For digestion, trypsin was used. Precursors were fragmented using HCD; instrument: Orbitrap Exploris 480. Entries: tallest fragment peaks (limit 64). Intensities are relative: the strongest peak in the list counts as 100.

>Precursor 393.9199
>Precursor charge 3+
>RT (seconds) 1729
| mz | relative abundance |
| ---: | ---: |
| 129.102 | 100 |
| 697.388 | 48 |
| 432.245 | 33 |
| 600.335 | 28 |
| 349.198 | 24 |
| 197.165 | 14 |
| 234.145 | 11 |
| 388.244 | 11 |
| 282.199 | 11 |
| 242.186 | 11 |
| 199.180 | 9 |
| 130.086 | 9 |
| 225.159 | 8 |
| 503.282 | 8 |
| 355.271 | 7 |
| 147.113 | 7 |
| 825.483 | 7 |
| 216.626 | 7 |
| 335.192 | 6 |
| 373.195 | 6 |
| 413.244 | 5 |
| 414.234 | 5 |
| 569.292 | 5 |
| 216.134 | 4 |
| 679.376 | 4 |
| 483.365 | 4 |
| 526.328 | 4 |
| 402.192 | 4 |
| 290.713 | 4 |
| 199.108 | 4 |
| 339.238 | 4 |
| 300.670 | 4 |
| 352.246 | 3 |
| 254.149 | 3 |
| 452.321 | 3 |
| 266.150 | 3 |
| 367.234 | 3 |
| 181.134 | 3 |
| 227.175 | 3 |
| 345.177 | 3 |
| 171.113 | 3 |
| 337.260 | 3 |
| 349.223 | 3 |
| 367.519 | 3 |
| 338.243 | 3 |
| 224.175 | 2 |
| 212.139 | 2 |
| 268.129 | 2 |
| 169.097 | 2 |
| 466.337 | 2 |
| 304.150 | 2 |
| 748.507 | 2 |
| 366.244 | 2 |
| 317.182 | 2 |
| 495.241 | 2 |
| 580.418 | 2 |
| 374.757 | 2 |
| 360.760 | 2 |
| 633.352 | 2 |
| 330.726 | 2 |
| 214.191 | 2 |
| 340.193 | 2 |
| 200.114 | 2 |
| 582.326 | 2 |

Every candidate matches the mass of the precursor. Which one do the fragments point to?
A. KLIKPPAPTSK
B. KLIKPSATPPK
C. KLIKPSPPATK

A, that is, KLIKPPAPTSK.

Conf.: almost certain
Peak identities: 129.102 -> y1-H2O; 130.086 -> y1-NH3; 147.113 -> y1; 169.097 -> int. PA; 171.113 -> int. PT-CO; 199.108 -> int. PT; 199.180 -> int. LI-CO; 214.191 -> a2; 216.134 -> y2-H2O; 216.626 -> y4²⁺; 224.175 -> b2-H2O; 225.159 -> b2-NH3; 227.175 -> int. LI; 234.145 -> y2; 242.186 -> b2; 266.150 -> int. PPA; 282.199 -> b5-NH3²⁺; 290.713 -> b5²⁺; 300.670 -> y6²⁺; 317.182 -> y3-H2O; 330.726 -> b6-NH3²⁺; 335.192 -> y3; 337.260 -> b3-H2O; 338.243 -> b3-NH3; 339.238 -> b6²⁺; 340.193 -> y7-H2O²⁺; 349.198 -> y7²⁺; 355.271 -> b3; 366.244 -> b7-NH3²⁺; 374.757 -> b7²⁺; 388.244 -> precursor-NH3³⁺; 413.244 -> y8²⁺; 414.234 -> y4-H2O; 432.245 -> y4; 452.321 -> int. LIKP; 466.337 -> b4-NH3; 483.365 -> b4; 503.282 -> y5; 526.328 -> y10²⁺; 580.418 -> b5; 582.326 -> y6-H2O; 600.335 -> y6; 679.376 -> y7-H2O; 697.388 -> y7; 748.507 -> b7; 825.483 -> y8